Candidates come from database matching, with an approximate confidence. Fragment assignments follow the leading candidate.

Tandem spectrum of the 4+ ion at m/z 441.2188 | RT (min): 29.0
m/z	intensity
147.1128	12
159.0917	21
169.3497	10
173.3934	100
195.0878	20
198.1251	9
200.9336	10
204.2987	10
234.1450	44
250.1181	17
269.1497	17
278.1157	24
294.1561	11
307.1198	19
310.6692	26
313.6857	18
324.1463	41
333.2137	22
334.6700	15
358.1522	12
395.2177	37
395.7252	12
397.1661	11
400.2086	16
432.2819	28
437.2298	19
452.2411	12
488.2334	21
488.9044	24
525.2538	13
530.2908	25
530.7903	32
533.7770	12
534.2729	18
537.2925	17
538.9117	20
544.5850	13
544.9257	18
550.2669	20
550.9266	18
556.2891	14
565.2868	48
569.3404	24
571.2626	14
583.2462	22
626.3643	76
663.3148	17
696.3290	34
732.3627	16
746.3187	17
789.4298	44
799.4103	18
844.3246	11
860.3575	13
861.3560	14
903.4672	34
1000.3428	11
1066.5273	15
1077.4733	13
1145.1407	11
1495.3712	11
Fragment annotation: y1 +K (147.1128), y2 +S (234.1450), y3 +V (333.2137), y4 +V (432.2819), y5 +H (569.3404), y6 +G (626.3643), y6++ (313.6857), y7 +Y (789.4298), y7++ (395.2177), y8 +N (903.4672), y8++ (452.2411), y9 +Y (1066.5273), y9++ (533.7770), y12++ +GAM (663.3148), y13+++ +H (488.2334), y14+++ +W (550.2669), b3 +IWH (437.2298), b5 +GA (565.2868), b6 +M (696.3290), y9-NH3++ (525.2538), a5 (537.2925), internal HG (195.0878), internal YN-CO (250.1181), internal YN (278.1157), internal GHV (294.1561), internal WH (324.1463), internal YGH (358.1522), internal HGAM (397.1661), W immonium (159.0917)
Proposed peptides:
* IWHGAMYNYGHVVSK (confident, 99%)
PTMs: none
Calculated monoisotopic mass: 1760.8457 Da
Matched intensity: 55%
Bond coverage: 13 of 14
Protein match: cytochrome-c oxidase (ctaC2, A0A0D8FR91)
Residues: 239-253
Neutral mass: 1760.846 Da
Order not fixed by the main ion series: G4-A5

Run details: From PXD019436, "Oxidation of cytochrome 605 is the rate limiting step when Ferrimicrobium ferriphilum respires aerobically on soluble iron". The sample originates from Ferrimicrobium acidiphilum DSM 19497. Conditions of this sample: run type: fraction series; strain: DSM 19497; material: cells; fraction: basic reverse phase fraction 03. Digestion: trypsin. Instrument used: Orbitrap Fusion. Fragmentation used: HCD.